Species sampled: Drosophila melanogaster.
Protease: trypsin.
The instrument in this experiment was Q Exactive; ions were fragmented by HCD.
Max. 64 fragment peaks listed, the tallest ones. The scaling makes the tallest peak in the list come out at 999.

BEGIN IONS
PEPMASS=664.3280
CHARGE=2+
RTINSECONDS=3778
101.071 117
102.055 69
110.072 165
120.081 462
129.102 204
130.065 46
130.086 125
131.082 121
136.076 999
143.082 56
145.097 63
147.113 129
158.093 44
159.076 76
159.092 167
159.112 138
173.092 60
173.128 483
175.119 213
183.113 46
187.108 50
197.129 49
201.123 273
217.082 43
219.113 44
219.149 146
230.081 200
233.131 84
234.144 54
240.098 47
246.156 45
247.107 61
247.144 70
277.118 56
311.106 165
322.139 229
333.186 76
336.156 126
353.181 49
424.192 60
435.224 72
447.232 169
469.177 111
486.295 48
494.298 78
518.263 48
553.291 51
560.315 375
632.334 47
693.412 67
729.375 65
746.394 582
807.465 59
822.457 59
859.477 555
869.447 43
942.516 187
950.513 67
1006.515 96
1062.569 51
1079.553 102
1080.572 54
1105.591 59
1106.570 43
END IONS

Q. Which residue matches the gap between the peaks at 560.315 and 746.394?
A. gap=186.079; residue=tryptophan (W); residue mass=186.079

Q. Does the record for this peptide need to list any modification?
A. Yes. Present: oxidation on M4.

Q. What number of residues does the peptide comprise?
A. Its length is 11 residues.

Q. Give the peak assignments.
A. 175.119 y1 +R, 246.156 y2 +A, 333.186 y3 +S, 447.232 y4 +N, 560.315 y5 +L, 746.394 y6 +W, 859.477 y7 +L, 1006.515 y8 +M(+15.99), 159.076 b2 +SA, 322.139 b3 +Y, 469.177 b4 +M(+15.99), 158.093 y1-NH3, 729.375 y6-NH3, 942.516 y8-CH4SO, 518.263 b5-CH4SO, 131.082 a2, 311.106 YM(+15.99) internal, 424.192 YM(+15.99)L internal, 136.076 immonium Y, 159.092 immonium W

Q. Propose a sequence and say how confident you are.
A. SAYM(+15.99)LWLNSAR, probability 99%

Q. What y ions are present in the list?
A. y1, y2, y3, y4, y5, y6, y7 and y8.

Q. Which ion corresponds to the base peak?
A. At m/z 136.076: immonium Y, corresponding to the immonium ion of tyrosine.

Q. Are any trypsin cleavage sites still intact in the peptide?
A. There are none.

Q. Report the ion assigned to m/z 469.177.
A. m/z 469.177: b4, the first 4 residues (SAYM), charge 1+.